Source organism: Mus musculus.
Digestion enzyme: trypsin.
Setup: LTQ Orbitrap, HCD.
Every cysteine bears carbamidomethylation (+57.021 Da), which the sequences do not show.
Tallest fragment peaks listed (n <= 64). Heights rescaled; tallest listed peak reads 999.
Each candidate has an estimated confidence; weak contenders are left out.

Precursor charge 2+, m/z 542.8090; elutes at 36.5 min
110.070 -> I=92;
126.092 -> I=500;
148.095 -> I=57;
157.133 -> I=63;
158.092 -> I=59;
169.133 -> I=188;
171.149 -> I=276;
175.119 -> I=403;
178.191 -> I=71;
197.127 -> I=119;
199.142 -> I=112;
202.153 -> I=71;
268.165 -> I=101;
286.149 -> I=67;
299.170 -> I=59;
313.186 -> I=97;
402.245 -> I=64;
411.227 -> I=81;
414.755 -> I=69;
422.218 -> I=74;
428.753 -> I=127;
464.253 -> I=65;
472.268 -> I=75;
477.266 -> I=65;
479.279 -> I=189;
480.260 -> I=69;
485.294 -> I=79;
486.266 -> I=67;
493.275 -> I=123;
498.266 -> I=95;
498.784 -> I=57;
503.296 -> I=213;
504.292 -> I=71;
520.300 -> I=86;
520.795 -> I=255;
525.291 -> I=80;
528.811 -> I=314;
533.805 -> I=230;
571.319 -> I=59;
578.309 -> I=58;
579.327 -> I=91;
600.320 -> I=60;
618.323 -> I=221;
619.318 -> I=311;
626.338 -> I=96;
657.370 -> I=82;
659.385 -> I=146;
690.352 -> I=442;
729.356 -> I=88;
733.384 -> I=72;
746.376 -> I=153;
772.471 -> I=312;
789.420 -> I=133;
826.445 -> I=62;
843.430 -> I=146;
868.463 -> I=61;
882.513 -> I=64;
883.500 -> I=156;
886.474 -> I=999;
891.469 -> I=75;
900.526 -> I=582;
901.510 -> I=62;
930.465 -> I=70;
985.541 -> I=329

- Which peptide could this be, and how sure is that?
  [Dimethyl]-AVPVAGAASASR
Certainty: 90%

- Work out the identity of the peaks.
  m/z 158.092: y(1)-17
m/z 171.149: a(2)
m/z 175.119: y(1)
m/z 199.142: b(2)
m/z 268.165: internal-PVA
m/z 299.170: internal-VAGA
m/z 493.275: y(11)^2
m/z 533.805: precursor-18^2
m/z 619.318: y(7)
m/z 690.352: y(8)
m/z 789.420: y(9)
m/z 868.463: y(10)-18
m/z 886.474: y(10)
m/z 985.541: y(11)